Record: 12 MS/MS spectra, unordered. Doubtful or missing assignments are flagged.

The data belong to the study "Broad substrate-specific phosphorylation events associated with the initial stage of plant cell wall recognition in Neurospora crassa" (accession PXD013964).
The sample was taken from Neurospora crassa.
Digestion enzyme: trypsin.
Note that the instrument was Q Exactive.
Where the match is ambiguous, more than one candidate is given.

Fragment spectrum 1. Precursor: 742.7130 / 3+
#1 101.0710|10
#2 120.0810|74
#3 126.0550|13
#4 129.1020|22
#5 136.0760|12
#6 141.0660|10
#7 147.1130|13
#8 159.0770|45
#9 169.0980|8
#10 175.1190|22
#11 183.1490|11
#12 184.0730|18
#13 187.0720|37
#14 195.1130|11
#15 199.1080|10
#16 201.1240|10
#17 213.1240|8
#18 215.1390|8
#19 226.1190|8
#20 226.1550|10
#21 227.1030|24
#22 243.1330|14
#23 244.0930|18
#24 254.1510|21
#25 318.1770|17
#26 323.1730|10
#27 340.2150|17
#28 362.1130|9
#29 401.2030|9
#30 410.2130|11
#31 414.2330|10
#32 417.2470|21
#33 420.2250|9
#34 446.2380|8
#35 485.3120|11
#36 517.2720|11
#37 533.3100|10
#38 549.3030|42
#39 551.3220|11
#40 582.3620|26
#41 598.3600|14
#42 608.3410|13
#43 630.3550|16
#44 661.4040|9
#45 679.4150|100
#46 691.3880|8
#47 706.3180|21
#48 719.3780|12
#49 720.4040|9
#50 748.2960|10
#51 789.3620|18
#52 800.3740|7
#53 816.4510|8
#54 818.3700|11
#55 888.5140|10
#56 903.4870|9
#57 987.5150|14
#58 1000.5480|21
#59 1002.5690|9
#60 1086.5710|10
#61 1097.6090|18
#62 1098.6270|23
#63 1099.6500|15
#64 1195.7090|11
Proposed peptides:
  DAGSGSLPRT(+79.97)PTDLVPPGPALK: 0.50
  DAGSGS(+79.97)LPRTPTDLVPPGPALK: 0.15
  DAGSGSLPRTPT(+79.97)DLVPPGPALK: 0.15
  DAGS(+79.97)GSLPRTPTDLVPPGPALK: 0.05
Same sequence; the site is what is uncertain.
Organism: Neurospora crassa
Peak labels under the best match: [(129.10, "y1-H2O"), (147.11, "y1"), (159.08, "a2"), (187.07, "b2"), (226.12, "int(GPA)"), (244.09, "b3"), (323.17, "int(PGPA)"), (340.22, "y7^2"), (420.23, "int(PPGPA)"), (485.31, "y5"), (533.31, "int(PPGPAL)"), (582.36, "y6"), (679.42, "y7")]

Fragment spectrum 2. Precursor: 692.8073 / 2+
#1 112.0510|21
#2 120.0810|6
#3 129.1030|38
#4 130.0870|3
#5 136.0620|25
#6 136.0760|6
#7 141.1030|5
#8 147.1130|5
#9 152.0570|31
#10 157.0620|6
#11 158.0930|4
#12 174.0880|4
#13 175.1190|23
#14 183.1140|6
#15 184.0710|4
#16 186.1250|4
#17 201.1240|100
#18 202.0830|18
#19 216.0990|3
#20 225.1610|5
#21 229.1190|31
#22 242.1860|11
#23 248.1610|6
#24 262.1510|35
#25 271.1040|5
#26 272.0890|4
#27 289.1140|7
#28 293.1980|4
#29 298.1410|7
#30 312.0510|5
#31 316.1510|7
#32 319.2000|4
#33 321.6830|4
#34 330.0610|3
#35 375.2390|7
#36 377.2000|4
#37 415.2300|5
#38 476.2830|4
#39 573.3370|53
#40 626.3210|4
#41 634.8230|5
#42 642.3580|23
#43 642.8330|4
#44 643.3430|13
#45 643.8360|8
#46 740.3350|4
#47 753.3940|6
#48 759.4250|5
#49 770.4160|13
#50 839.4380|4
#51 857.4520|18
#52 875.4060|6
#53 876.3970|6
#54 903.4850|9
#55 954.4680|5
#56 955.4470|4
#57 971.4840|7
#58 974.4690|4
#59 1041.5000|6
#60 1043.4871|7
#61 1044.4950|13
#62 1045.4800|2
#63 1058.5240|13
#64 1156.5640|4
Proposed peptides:
  DLSNSQS(+79.97)PTLSR: 0.99
Error: -2.2 ppm; Organism: Neurospora crassa
Peak labels: [(158.09, "y1-NH3"), (174.09, "int(SN-CO)"), (175.12, "y1"), (184.07, "int(SN-H2O)"), (201.12, "a2"), (202.08, "int(SN)"), (216.10, "int(SQ)"), (229.12, "b2"), (262.15, "y2"), (271.10, "int(SNS-H2O)"), (289.11, "int(SNS)"), (298.14, "b3-H2O"), (316.15, "b3"), (321.68, "y6-H3PO4^2"), (375.24, "y3"), (476.28, "y4"), (573.34, "y5"), (642.36, "y6-H3PO4"), (740.34, "y6"), (770.42, "y7-H3PO4"), (857.45, "y8-H3PO4"), (971.48, "y9-H3PO4"), (1058.52, "y10-H3PO4")]

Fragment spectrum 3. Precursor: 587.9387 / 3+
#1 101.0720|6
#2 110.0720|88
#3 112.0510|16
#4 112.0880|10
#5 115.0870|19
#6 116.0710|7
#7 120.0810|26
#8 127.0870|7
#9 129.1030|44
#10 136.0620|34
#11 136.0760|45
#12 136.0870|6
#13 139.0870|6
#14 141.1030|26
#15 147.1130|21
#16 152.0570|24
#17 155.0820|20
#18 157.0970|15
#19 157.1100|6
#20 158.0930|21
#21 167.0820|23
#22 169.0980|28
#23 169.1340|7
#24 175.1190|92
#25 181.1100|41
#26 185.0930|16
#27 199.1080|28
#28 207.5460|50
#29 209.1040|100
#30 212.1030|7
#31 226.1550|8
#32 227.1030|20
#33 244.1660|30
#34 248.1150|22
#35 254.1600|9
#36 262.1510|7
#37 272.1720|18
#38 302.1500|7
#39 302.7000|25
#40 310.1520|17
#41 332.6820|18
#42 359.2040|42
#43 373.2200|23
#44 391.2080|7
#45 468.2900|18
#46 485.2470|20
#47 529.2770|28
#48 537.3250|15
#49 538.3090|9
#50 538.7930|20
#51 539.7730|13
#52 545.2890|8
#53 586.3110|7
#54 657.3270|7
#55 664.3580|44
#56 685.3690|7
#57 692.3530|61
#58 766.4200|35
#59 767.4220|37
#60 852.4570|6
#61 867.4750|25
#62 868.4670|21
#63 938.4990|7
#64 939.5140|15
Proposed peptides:
  YARPGFPSSTATS(+79.97)PSR: 0.60
  YARPGFPSSTAT(+79.97)SPSR: 0.20
Same sequence; the site is what is uncertain.
Peak labels under the best match: [(112.09, "imm. R-NH3"), (120.08, "imm. F"), (136.08, "imm. Y"), (157.11, "y1-H2O"), (158.09, "y1-NH3"), (175.12, "y1"), (262.15, "y2"), (302.15, "int(PGF)"), (359.20, "y3"), (391.21, "b3"), (529.28, "y5-H3PO4"), (545.29, "b5"), (664.36, "a6"), (692.35, "b6")]

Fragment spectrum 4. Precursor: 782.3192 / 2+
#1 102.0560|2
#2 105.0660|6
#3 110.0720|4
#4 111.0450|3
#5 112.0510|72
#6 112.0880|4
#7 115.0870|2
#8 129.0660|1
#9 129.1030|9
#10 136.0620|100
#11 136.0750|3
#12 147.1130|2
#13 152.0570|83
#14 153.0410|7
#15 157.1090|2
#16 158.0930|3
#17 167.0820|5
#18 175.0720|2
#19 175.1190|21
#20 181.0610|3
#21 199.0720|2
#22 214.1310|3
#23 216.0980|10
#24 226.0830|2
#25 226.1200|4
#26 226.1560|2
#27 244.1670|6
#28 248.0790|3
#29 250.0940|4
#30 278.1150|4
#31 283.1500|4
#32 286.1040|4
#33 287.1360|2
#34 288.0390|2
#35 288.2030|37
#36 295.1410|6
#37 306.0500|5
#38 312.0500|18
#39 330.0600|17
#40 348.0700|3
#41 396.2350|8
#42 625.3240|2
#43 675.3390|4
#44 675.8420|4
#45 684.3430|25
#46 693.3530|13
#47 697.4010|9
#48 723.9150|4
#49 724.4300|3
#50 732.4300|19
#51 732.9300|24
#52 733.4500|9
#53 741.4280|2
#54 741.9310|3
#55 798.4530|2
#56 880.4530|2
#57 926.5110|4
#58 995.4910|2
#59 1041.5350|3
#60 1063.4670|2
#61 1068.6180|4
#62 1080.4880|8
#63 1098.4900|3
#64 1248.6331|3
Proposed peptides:
  RGS(+79.97)NASAAS(+79.97)AGADIR: 0.50
  RGS(+79.97)NAS(+79.97)AASAGADIR: 0.30
  RGSNAS(+79.97)AAS(+79.97)AGADIR: 0.10
Same sequence; the site is what is uncertain.
Organism: Neurospora crassa
Peak labels under the best match: [(112.09, "imm. R-NH3"), (157.11, "y1-H2O"), (158.09, "y1-NH3"), (175.12, "y1"), (214.13, "b2"), (283.15, "b3-H3PO4"), (288.20, "y2")]

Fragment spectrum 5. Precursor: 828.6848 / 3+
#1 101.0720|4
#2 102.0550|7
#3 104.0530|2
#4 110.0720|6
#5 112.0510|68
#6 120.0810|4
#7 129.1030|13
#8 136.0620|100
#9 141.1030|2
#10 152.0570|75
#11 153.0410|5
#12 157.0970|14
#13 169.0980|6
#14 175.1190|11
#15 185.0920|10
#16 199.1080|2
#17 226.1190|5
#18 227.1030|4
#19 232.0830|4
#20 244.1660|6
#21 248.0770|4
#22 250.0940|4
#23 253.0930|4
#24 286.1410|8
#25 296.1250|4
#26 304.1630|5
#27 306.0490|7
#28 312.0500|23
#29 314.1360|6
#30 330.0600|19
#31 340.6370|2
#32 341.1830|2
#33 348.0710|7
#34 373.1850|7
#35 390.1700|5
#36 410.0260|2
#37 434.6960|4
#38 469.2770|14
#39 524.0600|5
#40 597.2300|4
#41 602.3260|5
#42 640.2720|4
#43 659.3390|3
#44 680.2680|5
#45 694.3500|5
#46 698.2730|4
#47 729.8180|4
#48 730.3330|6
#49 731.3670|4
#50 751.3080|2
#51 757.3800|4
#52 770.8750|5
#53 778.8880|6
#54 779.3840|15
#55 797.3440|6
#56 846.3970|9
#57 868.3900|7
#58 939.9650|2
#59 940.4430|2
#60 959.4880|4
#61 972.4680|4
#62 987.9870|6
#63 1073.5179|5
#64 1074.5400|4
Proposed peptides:
  HDSQETVAATDMQSQSQTQS(+79.97)PK: 0.85
Error: +2.2 ppm; Organism: Neurospora crassa
Peak labels: [(101.07, "imm. Q"), (102.06, "imm. E"), (104.05, "imm. M"), (110.07, "imm. H"), (129.10, "y1-H2O"), (157.10, "y3-H3PO4^2"), (244.17, "y2"), (253.09, "b2"), (340.64, "b6-H2O^2"), (390.17, "b7-H2O^2"), (434.70, "b8^2"), (597.23, "b5"), (640.27, "y5"), (680.27, "b6-H2O"), (698.27, "b6"), (751.31, "b14^2"), (757.38, "y7-H3PO4"), (797.34, "b7"), (868.39, "b8"), (972.47, "y9-H3PO4")]

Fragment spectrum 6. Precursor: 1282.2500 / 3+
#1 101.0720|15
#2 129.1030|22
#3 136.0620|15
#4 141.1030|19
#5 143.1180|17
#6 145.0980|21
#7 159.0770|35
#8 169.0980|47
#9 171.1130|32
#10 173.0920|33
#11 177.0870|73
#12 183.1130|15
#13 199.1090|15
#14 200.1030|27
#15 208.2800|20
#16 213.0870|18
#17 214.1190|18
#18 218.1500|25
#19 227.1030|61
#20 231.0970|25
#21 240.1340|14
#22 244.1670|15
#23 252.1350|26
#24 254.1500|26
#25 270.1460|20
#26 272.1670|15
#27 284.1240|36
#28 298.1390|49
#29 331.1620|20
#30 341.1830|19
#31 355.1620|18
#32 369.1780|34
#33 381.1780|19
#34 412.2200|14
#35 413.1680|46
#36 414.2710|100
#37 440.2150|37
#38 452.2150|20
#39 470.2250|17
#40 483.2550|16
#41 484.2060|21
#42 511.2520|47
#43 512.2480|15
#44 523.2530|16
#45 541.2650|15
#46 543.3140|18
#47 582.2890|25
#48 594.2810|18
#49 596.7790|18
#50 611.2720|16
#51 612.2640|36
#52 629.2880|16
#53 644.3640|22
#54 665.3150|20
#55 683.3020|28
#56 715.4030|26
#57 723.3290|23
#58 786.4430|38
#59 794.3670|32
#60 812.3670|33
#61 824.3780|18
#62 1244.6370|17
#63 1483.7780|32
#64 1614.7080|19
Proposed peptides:
  APEAAAATEPATEAAAETPATEET(+79.97)PAATEEVAATEPVAK: 0.35
  APEAAAATEPATEAAAET(+79.97)PATEETPAATEEVAATEPVAK: 0.30
  APEAAAATEPAT(+79.97)EAAAETPATEETPAATEEVAATEPVAK: 0.15
  APEAAAAT(+79.97)EPATEAAAETPATEETPAATEEVAATEPVAK: 0.05
Same sequence; the site is what is uncertain.
Organism: Neurospora crassa
Peak labels under the best match: [(129.10, "y1-H2O"), (141.10, "a2"), (169.10, "b2"), (214.12, "int(AAA)"), (218.15, "y2"), (240.13, "int(PAA)"), (270.15, "a3"), (298.14, "b3"), (341.18, "a4"), (369.18, "b4"), (412.22, "a5"), (414.27, "y4"), (440.22, "b5"), (470.23, "int(PATEA)"), (483.26, "a6"), (511.25, "b6"), (541.27, "int(PATEAA)"), (543.31, "y5"), (582.29, "b7"), (644.36, "y6"), (715.40, "y7"), (786.44, "y8"), (794.37, "b9-H2O"), (824.38, "y16-NH3^2"), (1244.64, "y12"), (1483.78, "y15")]

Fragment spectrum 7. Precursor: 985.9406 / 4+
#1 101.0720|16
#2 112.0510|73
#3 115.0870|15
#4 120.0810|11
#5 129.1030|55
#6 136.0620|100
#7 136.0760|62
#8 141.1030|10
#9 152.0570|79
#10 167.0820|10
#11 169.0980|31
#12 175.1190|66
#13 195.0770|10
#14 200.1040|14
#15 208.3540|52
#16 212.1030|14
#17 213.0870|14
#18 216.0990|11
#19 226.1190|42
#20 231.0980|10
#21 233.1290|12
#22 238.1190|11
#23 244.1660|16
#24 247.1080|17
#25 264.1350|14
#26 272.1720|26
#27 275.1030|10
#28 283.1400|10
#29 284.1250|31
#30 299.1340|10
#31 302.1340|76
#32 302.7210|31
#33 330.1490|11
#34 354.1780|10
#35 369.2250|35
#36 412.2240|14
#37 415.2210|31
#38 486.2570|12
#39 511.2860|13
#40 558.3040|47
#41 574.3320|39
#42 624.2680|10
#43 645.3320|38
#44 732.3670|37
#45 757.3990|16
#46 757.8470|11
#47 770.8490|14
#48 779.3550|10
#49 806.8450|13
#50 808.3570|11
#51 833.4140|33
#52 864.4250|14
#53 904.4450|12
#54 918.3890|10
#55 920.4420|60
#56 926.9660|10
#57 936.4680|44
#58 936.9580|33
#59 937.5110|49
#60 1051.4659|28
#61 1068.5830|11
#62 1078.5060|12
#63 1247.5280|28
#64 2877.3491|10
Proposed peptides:
  (+42.01)-STAIAM(+15.99)AAS(+79.97)PAPHDRPNYGSDVSANTAASASTSSPSAQR: 0.80
Peak labels: [(101.07, "imm. Q"), (136.08, "imm. Y"), (175.12, "y1"), (213.09, "b2-H2O"), (231.10, "b2"), (284.13, "b3-H2O"), (302.13, "b3"), (415.22, "b4"), (486.26, "b5"), (558.30, "y5"), (645.33, "y6"), (732.37, "y7"), (808.36, "b15^2"), (833.41, "y8"), (920.44, "y9"), (1078.51, "y11")]

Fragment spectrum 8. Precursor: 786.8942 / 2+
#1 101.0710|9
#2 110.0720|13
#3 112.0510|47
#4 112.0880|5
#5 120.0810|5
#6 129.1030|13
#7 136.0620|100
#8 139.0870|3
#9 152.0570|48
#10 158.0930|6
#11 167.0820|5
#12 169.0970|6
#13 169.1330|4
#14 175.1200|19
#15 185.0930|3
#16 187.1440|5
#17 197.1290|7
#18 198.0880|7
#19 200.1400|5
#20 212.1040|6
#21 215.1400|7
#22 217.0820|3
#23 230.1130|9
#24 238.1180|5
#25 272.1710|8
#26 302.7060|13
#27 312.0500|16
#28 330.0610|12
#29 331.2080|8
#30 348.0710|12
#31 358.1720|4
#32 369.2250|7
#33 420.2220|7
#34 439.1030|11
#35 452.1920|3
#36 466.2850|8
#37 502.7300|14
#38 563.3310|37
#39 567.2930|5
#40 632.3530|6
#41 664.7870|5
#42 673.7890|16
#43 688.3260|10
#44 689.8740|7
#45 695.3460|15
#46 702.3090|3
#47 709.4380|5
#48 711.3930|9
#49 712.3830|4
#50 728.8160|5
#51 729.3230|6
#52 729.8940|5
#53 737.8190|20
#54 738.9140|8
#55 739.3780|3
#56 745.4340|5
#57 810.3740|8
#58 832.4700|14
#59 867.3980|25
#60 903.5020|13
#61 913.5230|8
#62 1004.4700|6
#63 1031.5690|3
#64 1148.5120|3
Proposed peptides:
  ITTQQASIS(+79.97)PPPPR: 0.95
Error: +1.9 ppm; Organism: Neurospora crassa
Peak labels: [(101.07, "imm. Q"), (112.09, "imm. R-NH3"), (158.09, "y1-NH3"), (175.12, "y1"), (187.14, "a2"), (197.13, "b2-H2O"), (215.14, "b2"), (272.17, "y2"), (358.17, "int(TQQ)"), (369.23, "y3"), (466.29, "y4"), (563.33, "y5"), (632.35, "y6-H3PO4"), (745.43, "y7-H3PO4"), (832.47, "y8-H3PO4"), (903.50, "y9-H3PO4"), (1031.57, "y10-H3PO4")]

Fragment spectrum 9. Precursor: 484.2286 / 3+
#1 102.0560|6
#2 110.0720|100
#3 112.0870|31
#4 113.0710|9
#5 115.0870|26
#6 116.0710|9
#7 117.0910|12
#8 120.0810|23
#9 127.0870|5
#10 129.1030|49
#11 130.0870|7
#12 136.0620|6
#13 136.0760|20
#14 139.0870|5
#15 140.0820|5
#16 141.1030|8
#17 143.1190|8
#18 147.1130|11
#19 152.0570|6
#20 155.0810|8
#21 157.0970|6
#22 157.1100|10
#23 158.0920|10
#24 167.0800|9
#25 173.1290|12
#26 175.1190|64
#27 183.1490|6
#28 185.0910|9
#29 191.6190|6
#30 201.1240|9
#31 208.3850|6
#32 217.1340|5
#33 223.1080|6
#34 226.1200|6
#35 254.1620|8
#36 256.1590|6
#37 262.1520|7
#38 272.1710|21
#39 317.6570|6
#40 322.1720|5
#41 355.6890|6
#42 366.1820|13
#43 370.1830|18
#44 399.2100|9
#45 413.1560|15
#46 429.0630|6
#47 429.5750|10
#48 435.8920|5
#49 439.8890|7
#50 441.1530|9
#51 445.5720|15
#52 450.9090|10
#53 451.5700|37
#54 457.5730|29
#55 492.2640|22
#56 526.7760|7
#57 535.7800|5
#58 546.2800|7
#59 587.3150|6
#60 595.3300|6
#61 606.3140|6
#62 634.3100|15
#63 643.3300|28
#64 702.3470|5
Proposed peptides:
  GSRS(+79.97)PSRPFHSR: 0.90
  GS(+79.97)RSPSRPFHSR: 0.10
Same sequence; the site is what is uncertain.
Error: +0.9 ppm; Organism: Neurospora crassa
Peak labels under the best match: [(110.07, "imm. H"), (112.09, "imm. R-NH3"), (120.08, "imm. F"), (157.11, "y1-H2O"), (158.09, "y1-NH3"), (175.12, "y1"), (262.15, "y2"), (322.17, "y5^2"), (355.69, "b7-H3PO4^2"), (370.18, "b4-H3PO4"), (399.21, "y3"), (451.57, "parent-H3PO4^3"), (492.26, "y8^2"), (526.78, "y9-H3PO4^2"), (546.28, "y4"), (643.33, "y5")]

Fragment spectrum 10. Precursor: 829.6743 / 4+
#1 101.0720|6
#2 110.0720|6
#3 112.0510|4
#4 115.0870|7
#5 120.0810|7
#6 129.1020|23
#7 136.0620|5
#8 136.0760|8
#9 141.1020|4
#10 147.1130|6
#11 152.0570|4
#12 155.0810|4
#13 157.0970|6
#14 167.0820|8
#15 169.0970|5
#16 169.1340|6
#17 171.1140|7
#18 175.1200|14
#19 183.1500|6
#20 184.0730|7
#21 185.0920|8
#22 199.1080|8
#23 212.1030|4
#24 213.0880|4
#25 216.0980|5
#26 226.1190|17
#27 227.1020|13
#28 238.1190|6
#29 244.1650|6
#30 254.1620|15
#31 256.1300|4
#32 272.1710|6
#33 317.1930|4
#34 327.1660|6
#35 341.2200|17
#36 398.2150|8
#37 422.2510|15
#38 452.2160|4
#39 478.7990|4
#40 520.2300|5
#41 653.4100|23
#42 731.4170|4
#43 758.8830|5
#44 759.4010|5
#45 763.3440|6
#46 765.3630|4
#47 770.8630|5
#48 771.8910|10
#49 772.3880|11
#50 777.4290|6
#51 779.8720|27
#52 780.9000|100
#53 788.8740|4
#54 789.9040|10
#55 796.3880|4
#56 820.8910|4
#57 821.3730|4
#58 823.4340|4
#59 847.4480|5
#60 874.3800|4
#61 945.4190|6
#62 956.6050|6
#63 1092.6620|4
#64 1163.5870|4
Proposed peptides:
  RPS(+79.97)VPEQAPTPEPQPQPEVQSPPPPKVPPK: 0.90
Error: -0.6 ppm; Organism: Neurospora crassa
Peak labels: [(101.07, "imm. Q"), (129.10, "y1-H2O"), (147.11, "y1"), (171.11, "y3^2"), (244.17, "y2"), (254.16, "b2"), (341.22, "y3"), (422.25, "b4-H3PO4"), (478.80, "y9^2"), (520.23, "b4"), (788.87, "b14-H2O^2"), (847.45, "b8-H3PO4"), (874.38, "b7"), (945.42, "b8"), (956.61, "y9")]

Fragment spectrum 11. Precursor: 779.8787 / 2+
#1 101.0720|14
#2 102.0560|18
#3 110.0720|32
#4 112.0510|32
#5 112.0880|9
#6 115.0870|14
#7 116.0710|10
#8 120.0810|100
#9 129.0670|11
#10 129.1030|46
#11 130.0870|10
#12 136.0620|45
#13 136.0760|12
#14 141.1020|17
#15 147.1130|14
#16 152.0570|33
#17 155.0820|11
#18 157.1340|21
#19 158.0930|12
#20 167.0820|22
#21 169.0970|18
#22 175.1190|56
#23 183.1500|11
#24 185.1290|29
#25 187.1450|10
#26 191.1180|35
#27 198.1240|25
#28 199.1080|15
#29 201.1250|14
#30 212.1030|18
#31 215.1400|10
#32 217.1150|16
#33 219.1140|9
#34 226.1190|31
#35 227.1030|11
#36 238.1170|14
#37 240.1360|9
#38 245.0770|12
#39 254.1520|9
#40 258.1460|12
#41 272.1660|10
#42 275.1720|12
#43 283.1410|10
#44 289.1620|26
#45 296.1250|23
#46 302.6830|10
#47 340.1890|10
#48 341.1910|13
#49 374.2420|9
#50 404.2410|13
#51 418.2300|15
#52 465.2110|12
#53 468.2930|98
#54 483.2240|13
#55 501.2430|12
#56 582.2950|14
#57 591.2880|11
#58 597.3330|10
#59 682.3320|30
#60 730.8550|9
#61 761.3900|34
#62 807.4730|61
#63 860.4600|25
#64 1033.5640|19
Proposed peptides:
  LASSS(+79.97)PEPLEPPVR: 0.65
  LASS(+79.97)SPEPLEPPVR: 0.20
  LAS(+79.97)SSPEPLEPPVR: 0.05
Same sequence; the site is what is uncertain.
Organism: Neurospora crassa
Peak labels under the best match: [(102.06, "imm. E"), (112.09, "imm. R-NH3"), (157.13, "a2"), (158.09, "y1-NH3"), (175.12, "y1"), (185.13, "b2"), (254.15, "b3-H2O"), (340.19, "int(EPL)"), (404.24, "y7^2"), (468.29, "y4"), (597.33, "y5"), (807.47, "y7"), (1033.56, "y9")]

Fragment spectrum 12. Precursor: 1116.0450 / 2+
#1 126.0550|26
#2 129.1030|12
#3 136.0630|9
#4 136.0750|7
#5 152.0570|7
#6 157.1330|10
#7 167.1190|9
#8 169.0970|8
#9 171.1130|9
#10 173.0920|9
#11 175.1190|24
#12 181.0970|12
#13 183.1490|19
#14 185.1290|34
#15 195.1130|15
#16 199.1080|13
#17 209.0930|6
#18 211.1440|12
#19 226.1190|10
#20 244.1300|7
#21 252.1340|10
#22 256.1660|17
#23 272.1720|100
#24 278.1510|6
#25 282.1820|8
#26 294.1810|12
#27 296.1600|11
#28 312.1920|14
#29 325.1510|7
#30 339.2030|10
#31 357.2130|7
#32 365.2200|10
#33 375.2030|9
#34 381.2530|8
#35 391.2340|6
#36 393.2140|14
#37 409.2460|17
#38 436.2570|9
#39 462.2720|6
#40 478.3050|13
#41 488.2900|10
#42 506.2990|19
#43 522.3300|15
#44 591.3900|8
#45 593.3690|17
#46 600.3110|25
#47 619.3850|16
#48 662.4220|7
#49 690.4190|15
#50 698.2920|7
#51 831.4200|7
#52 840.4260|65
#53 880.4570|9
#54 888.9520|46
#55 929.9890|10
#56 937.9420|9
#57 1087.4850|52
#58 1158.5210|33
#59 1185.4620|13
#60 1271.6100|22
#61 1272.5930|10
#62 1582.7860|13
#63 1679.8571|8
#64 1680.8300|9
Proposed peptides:
  IAATPPPTIIAPSGMDSTAS(+79.97)PR: 0.90
Error: +2.2 ppm; Organism: Neurospora crassa
Peak labels: [(157.13, "a2"), (167.12, "b2-H2O"), (169.10, "int(AP)"), (171.11, "int(TP-CO)"), (173.09, "int(AT)"), (175.12, "y1"), (181.10, "int(TP-H2O)"), (185.13, "b2"), (195.11, "int(PP)"), (199.11, "int(TP)"), (226.12, "int(AAT-H2O)"), (244.13, "int(AAT)"), (256.17, "b3"), (272.17, "y2"), (278.15, "int(TPP-H2O)"), (282.18, "int(IAP)"), (294.18, "int(PTI-H2O)"), (296.16, "int(TPP)"), (312.19, "int(PTI)"), (339.20, "b4-H2O"), (357.21, "b4"), (393.21, "int(TPPP)"), (409.25, "int(PPTI)"), (436.26, "b5-H2O"), (506.30, "int(PPPTI)"), (522.33, "int(PPTII)"), (593.37, "int(PPTIIA)"), (600.31, "y6-H3PO4"), (619.39, "int(PPPTII)"), (698.29, "y6"), (840.43, "y17-H3PO4^2"), (888.95, "y18-H3PO4^2"), (937.94, "y18^2"), (1087.49, "y11-H3PO4"), (1158.52, "y12-H3PO4"), (1185.46, "y11"), (1271.61, "y13-H3PO4"), (1582.79, "y16-H3PO4"), (1679.86, "y17-H3PO4")]